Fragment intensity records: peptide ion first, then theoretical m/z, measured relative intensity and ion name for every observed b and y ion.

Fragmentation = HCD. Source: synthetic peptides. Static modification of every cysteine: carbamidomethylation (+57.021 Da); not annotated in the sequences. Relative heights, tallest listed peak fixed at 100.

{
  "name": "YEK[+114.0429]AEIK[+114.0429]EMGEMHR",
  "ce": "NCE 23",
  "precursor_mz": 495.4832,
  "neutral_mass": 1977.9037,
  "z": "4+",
  "msms": [[175.119,6,"y1"],[222.113,10,"y3^2+"],[254.112,2,"y6^3+"],[268.129,2,"b3^2+"],[293.113,26,"b2"],[303.648,4,"b4^2+"],[312.178,10,"y2"],[315.145,8,"y5^2+"],[368.169,11,"b5^2+"],[377.839,15,"y8^3+"],[380.665,11,"y6^2+"],[415.534,24,"y9^3+"],[424.711,5,"b6^2+"],[443.218,22,"y3"],[445.186,19,"y7^2+"],[458.548,5,"y10^3+"],[482.227,14,"y11^3+"],[512.905,3,"b11^3+"],[535.251,8,"b3"],[545.780,10,"b7^2+"],[562.940,100,"y12^3+"],[566.255,49,"y8^2+"],[572.261,6,"y4"],[605.954,22,"y13^3+"],[606.288,29,"b4"],[610.301,6,"b8^2+"],[622.797,32,"y9^2+"],[629.282,21,"y5"],[687.319,10,"y10^2+"],[722.837,6,"y11^2+"],[735.331,20,"b5"],[760.323,7,"y6"],[768.854,4,"b11^2+"],[848.415,11,"b6"],[889.365,4,"y7"]]
}

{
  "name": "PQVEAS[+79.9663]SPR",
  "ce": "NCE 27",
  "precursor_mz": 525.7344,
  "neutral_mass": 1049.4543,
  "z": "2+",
  "msms": [[175.119,2,"y1"],[226.119,100,"b2"],[272.172,7,"y2"],[325.187,31,"b3"],[359.204,11,"y3"],[454.230,12,"b4"],[597.239,4,"y5"],[726.282,12,"y6"],[825.350,47,"y7"],[953.409,3,"y8"]]
}

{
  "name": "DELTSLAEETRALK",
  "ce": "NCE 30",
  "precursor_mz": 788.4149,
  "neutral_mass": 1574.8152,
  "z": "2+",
  "msms": [[147.113,23,"y1"],[245.077,100,"b2"],[260.197,9,"y2"],[331.234,7,"y3"],[358.161,48,"b3"],[459.209,26,"b4"],[487.335,6,"y4"],[515.798,4,"y9^2+"],[546.241,6,"b5"],[559.314,16,"y10^2+"],[588.383,18,"y5"],[609.838,35,"y11^2+"],[623.302,11,"b11^2+"],[658.820,3,"b12^2+"],[659.325,7,"b6"],[666.380,37,"y12^2+"],[715.362,1,"b13^2+"],[717.425,25,"y6"],[730.362,6,"b7"],[730.901,18,"y13^2+"],[846.468,47,"y7"],[859.404,2,"b8"],[917.505,97,"y8"],[1030.589,34,"y9"],[1117.621,60,"y10"],[1218.669,39,"y11"],[1245.596,2,"b11"],[1316.633,6,"b12"],[1331.753,5,"y12"],[1429.717,6,"b13"]]
}

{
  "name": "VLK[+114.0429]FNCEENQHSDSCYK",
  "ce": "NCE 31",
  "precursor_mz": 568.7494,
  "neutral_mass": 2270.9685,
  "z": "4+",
  "msms": [[147.113,21,"y1"],[213.160,39,"b2"],[228.152,2,"b3^2+"],[310.176,19,"y2"],[358.708,7,"b5^2+"],[438.723,2,"b6^2+"],[448.682,21,"y7^2+"],[455.298,19,"b3"],[470.207,8,"y3"],[512.711,5,"y8^2+"],[519.530,9,"y12^3+"],[557.239,26,"y4"],[569.733,28,"y9^2+"],[602.366,7,"b4"],[606.567,2,"y14^3+"],[634.254,69,"y10^2+"],[672.266,24,"y5"],[687.279,100,"y15^3+"],[698.775,66,"y11^2+"],[716.409,7,"b5"],[724.974,39,"y16^3+"],[759.298,63,"y6"],[778.791,60,"y12^2+"],[835.812,55,"y13^2+"],[896.357,38,"y7"],[909.346,60,"y14^2+"],[1024.415,6,"y8"],[1138.458,6,"y9"],[1267.501,4,"y10"]]
}

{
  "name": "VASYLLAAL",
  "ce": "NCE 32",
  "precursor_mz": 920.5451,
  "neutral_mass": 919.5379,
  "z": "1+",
  "msms": [[132.102,3,"y1"],[171.113,27,"b2"],[203.139,27,"y2"],[258.145,45,"b3"],[274.176,12,"y3"],[387.260,10,"y4"],[421.208,38,"b4"],[500.344,5,"y5"],[534.292,100,"b5"],[647.376,41,"b6"],[718.413,27,"b7"],[789.451,10,"b8"]]
}

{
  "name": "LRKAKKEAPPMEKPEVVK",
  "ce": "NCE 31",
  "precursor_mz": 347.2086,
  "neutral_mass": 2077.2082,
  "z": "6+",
  "msms": [[147.113,49,"y1"],[235.166,4,"b4^2+"],[246.181,17,"y2"],[270.192,11,"b2"],[285.524,2,"b7^3+"],[286.176,5,"y5^2+"],[299.213,5,"b5^2+"],[309.203,35,"b8^3+"],[341.554,100,"b9^3+"],[345.250,8,"y3"],[350.224,10,"y6^2+"],[363.261,9,"b6^2+"],[373.905,25,"b10^3+"],[398.287,8,"b3"],[414.745,2,"y7^2+"],[427.782,12,"b7^2+"],[463.301,47,"b8^2+"],[469.325,3,"b4"],[474.292,5,"y4"],[480.265,7,"y8^2+"],[511.827,31,"b9^2+"],[537.304,2,"y14^3+"],[571.345,48,"y5"],[597.419,6,"b5"],[699.440,6,"y6"],[828.483,3,"y7"]]
}

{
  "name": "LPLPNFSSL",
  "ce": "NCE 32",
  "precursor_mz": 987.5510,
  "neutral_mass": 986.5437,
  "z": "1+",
  "msms": [[211.144,19,"b2"],[219.134,5,"y2"],[306.166,3,"y3"],[324.228,9,"b3"],[421.281,3,"b4"],[453.234,5,"y4"],[535.324,7,"b5"],[567.277,2,"y5"],[664.330,100,"y6"],[682.392,7,"b6"],[769.424,3,"b7"],[777.414,9,"y7"],[874.467,11,"y8"]]
}

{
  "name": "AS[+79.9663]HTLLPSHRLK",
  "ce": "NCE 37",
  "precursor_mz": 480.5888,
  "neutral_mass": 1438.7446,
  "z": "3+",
  "msms": [[147.113,8,"y1"],[260.197,4,"y2"],[277.182,13,"y4^2+"],[320.698,7,"y5^2+"],[369.224,51,"y6^2+"],[416.298,15,"y3"],[425.767,7,"y7^2+"],[532.832,6,"y9^2+"],[553.357,39,"y4"],[640.389,61,"y5"],[737.442,100,"y6"],[850.526,8,"y7"],[963.610,2,"y8"],[1064.657,1,"y9"]]
}

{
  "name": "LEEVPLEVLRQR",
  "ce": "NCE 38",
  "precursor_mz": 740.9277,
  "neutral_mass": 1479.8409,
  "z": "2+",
  "msms": [[175.119,20,"y1"],[243.134,100,"b2"],[303.178,8,"y2"],[372.177,69,"b3"],[400.741,2,"y6^2+"],[459.279,2,"y3"],[471.245,4,"b4"],[505.809,64,"y8^2+"],[555.343,43,"y9^2+"],[572.363,3,"y4"],[619.864,18,"y10^2+"],[671.431,7,"y5"],[684.386,7,"y11^2+"],[800.474,4,"y6"],[913.558,5,"y7"],[1010.611,46,"y8"],[1109.679,2,"y9"],[1178.678,4,"b10"],[1238.722,2,"y10"]]
}

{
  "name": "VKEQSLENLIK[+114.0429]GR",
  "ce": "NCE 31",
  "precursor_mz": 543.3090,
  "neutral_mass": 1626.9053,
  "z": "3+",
  "msms": [[175.119,6,"y1"],[228.171,7,"b2"],[232.140,24,"y2"],[294.185,17,"y4^2+"],[350.727,6,"y5^2+"],[357.213,3,"b3"],[464.740,9,"b8^2+"],[472.270,3,"y7^2+"],[474.278,95,"y3"],[485.272,4,"b4"],[521.282,5,"b9^2+"],[572.304,5,"b5"],[587.362,100,"y4"],[685.388,10,"b6"],[700.446,19,"y5"],[764.926,5,"y12^2+"],[814.489,26,"y6"],[928.473,39,"b8"],[943.532,9,"y7"],[1041.557,19,"b9"],[1143.648,3,"y9"]]
}